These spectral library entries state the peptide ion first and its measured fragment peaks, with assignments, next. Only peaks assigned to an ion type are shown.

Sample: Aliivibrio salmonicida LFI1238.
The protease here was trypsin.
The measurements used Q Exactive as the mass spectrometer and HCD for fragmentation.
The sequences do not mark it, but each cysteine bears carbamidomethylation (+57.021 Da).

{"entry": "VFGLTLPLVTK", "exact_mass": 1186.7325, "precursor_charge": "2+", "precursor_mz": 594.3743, "peaks": [[84.081,0.05,"K-NH3 immonium"],[86.097,0.47,"L/I immonium"],[120.081,1.00,"F immonium"],[129.102,0.07,"y1-H2O"],[130.086,0.02,"y1-NH3"],[143.118,0.05,"internal GL-CO"],[147.113,0.06,"y1"],[171.113,0.03,"internal GL"],[173.128,0.02,"internal VT-CO"],[177.102,0.02,"internal FG-CO"],[183.149,0.05,"internal LP-CO"],[185.165,0.07,"internal LV-CO"],[187.144,0.03,"internal LT-CO"],[197.128,0.03,"internal LT-H2O"],[201.123,0.03,"internal VT"],[205.097,0.07,"internal FG"],[211.144,0.15,"internal LP"],[213.160,0.02,"internal LV"],[215.139,0.04,"internal LT"],[219.149,0.81,"a2"],[230.150,0.02,"y2-H2O"],[247.144,0.26,"b2"],[248.160,0.09,"y2"],[254.150,0.05,"internal GLT-H2O"],[272.160,0.05,"internal GLT"],[304.165,0.32,"b3"],[310.212,0.10,"internal PLV"],[312.191,0.02,"internal TLP"],[318.182,0.02,"internal FGL"],[347.228,0.07,"y3"],[385.243,0.02,"internal GLTL"],[411.260,0.04,"internal PLVT"],[425.275,0.02,"internal LTLP"],[539.356,0.02,"y5-H2O"],[557.365,0.32,"y5"],[670.449,0.07,"y6"],[771.497,0.15,"y7"],[884.580,0.02,"y8"],[941.602,0.16,"y9"]]}
Confidence: confident

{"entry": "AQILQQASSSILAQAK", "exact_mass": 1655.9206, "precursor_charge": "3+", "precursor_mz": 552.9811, "peaks": [[129.102,0.23,"y1-H2O"],[130.086,0.12,"y1-NH3"],[147.113,0.21,"y1"],[157.133,0.12,"internal LA-CO"],[183.076,0.33,"b2-NH3"],[185.128,0.15,"internal LA"],[199.180,0.11,"internal IL-CO"],[200.103,1.00,"b2"],[201.123,0.09,"y2-NH3"],[218.150,0.31,"y2"],[227.175,0.10,"internal IL"],[242.150,0.18,"internal QI"],[257.124,0.07,"internal QQ"],[271.139,0.07,"internal AQA"],[313.187,0.56,"b3"],[328.198,0.12,"y3-H2O"],[329.181,0.16,"y3-NH3"],[346.208,0.14,"y3"],[355.233,0.09,"internal QIL"],[417.245,0.42,"y4"],[426.270,0.23,"b4"],[441.245,0.07,"internal LQQA"],[530.329,0.56,"y5"],[643.413,0.18,"y6"],[682.388,0.11,"b6"],[730.445,0.18,"y7"],[817.477,0.17,"y8"],[904.509,0.21,"y9"],[975.546,0.07,"y10"]]}
Confidence: confident

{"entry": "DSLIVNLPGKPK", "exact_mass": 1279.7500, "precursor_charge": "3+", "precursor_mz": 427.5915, "peaks": [[129.102,1.00,"y1-H2O"],[130.086,0.14,"y1-NH3"],[147.113,0.24,"y1"],[175.071,0.50,"a2"],[185.056,0.07,"b2-H2O"],[203.066,0.24,"b2"],[226.155,0.17,"y2-H2O"],[244.165,0.40,"y2"],[263.671,0.16,"y5^2+"],[283.176,0.63,"internal PGK"],[298.140,0.34,"b3-H2O"],[316.150,0.18,"b3"],[327.202,0.33,"internal IVN"],[429.235,0.10,"b4"],[429.281,0.09,"y4"],[526.335,0.93,"y5"],[639.420,0.12,"y6"],[753.461,0.22,"y7"],[852.530,0.10,"y8"]]}
Confidence: confident